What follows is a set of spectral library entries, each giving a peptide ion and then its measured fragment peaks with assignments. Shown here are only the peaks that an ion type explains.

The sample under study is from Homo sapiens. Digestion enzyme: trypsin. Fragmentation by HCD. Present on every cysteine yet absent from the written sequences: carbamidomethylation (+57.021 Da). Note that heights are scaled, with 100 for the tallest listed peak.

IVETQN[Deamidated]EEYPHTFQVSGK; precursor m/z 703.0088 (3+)
```
• 101.072 9 immonium Q
• 102.056 10 immonium E
• 110.072 21 immonium H
• 120.081 20 immonium F
• 129.103 50 y1-H2O
• 130.087 21 y1-NH3
• 136.076 34 immonium Y
• 147.113 36 y1
• 185.165 100 a2
• 201.124 16 int(VE-CO)
• 204.135 13 y2
• 213.160 44 b2
• 229.119 13 int(VE)
• 230.115 10 int(TQ)
• 245.078 5 int(N[Deamidated]E)
• 291.167 23 y3
• 374.122 10 int(N[Deamidated]EE)
• 390.234 9 y4
• 500.764 11 y9++
• 766.402 12 y7
• 768.856 25 y13++
• 824.379 11 y14-NH3++
• 883.414 11 y15++
• 883.923 19 y15++ iso1
• 939.420 13 y16-NH3++
• 1000.524 31 y9
```
Confidence: 0.95
Also possible: IVETQ[Deamidated]NEEYPHTFQVSGK (confidence 0.05)